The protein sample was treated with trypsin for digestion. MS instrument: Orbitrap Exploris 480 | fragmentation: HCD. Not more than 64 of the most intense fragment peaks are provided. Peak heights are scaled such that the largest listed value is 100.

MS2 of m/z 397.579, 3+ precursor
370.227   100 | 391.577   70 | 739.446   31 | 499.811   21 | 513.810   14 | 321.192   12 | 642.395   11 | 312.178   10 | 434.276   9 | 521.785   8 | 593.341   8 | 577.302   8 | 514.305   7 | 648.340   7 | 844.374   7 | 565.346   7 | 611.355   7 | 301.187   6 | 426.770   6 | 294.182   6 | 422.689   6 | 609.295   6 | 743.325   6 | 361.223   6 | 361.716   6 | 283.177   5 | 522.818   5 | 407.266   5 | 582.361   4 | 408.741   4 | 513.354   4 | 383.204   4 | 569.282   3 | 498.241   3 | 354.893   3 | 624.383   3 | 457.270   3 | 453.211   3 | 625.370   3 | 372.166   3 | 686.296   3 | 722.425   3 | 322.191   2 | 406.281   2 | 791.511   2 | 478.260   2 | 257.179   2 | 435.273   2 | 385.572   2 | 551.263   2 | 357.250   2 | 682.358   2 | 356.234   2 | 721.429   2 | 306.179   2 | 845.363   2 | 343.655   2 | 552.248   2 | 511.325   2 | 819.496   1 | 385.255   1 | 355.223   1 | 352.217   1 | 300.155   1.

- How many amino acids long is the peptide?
  10 residues long.

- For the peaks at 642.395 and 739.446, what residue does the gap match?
  They sit 97.051 apart, and that matches proline (P) (residue mass 97.053).

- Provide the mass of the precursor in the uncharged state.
  Computed: 1189.715 Da. Method: (m/z − 1.00728) × 3.

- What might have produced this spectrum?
  QPLIPERPIK
Confidence in the match: very high, 99%
Not ruled out: none in contention

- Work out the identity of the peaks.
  {"y4²⁺": 257.179, "b3-H2O": 321.192, "y9³⁺": 354.893, "y3": 357.250, "y6-H2O²⁺": 361.223, "y6-NH3²⁺": 361.716, "y6²⁺": 370.227, "PER internal": 383.204, "p-H2O³⁺": 391.577, "b7-H2O²⁺": 408.741, "y7²⁺": 426.770, "b4-H2O": 434.276, "b8-H2O²⁺": 457.270, "y4": 513.354, "b9-H2O²⁺": 513.810, "b9-NH3²⁺": 514.305, "b9²⁺": 522.818, "PERPI internal": 593.341, "y5-H2O": 624.383, "y5-NH3": 625.370, "y5": 642.395, "y6-H2O": 721.429, "y6-NH3": 722.425, "y6": 739.446}